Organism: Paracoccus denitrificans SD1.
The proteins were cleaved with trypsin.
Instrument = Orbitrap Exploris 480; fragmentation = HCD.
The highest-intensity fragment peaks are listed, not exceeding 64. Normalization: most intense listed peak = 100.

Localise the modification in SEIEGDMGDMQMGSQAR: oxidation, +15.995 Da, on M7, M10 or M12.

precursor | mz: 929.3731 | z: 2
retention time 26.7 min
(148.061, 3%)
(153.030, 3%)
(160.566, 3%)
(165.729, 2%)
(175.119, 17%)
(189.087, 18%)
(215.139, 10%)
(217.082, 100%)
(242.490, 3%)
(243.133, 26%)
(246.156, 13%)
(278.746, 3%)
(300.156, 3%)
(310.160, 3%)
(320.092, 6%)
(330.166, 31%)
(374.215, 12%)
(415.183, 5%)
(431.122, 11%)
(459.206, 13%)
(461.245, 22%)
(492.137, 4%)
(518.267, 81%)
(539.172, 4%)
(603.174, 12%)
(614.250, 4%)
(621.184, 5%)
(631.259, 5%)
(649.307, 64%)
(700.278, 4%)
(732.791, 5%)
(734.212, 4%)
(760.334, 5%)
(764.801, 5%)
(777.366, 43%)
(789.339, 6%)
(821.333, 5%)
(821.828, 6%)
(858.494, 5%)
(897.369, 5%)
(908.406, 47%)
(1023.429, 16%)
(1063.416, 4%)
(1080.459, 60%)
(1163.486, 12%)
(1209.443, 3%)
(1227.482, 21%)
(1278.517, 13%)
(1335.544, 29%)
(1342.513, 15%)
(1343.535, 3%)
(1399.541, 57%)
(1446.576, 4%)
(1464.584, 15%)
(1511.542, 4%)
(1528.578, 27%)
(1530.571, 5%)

Localized to M7: SEIEGDM(+15.99)GDMQMGSQAR. Placement on M7 fits y8 at 908.406, y9 at 1023.429 and y10 at 1080.459; placement on M10 does not. Supporting ion data: y6 at 649.307, y8 at 908.406 and y10 at 1080.459. Fit: M7, not M12.

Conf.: very high
Fragment ions: y1 = 175.12, a2 = 189.09, int(EI-CO) = 215.14, b2 = 217.08, int(EI) = 243.13, y2 = 246.16, int(IEG) = 300.16, int(GDM(+15.99)) = 320.09, b3 = 330.17, y3 = 374.22, int(IEGD) = 415.18, b4 = 459.21, y4 = 461.25, y5 = 518.27, y11++ = 614.25, b6 = 631.26, y6 = 649.31, y13++ = 700.28, y14-CH4SO++ = 732.79, y7-NH3 = 760.33, y14++ = 764.80, y7 = 777.37, y15-CH4SO++ = 789.34, y15++ = 821.33, y15++ 13C = 821.83, prec-CH4SO++ = 897.37, y8 = 908.41, y9 = 1023.43, y10-NH3 = 1063.42, y10 = 1080.46, y11-CH4SO = 1163.49, b11 = 1209.44, y11 = 1227.48, y12-CH4SO = 1278.52, y13-CH4SO = 1335.54, y12 = 1342.51, y13 = 1399.54, y14-CH4SO = 1464.58, y14-NH3 = 1511.54, y14 = 1528.58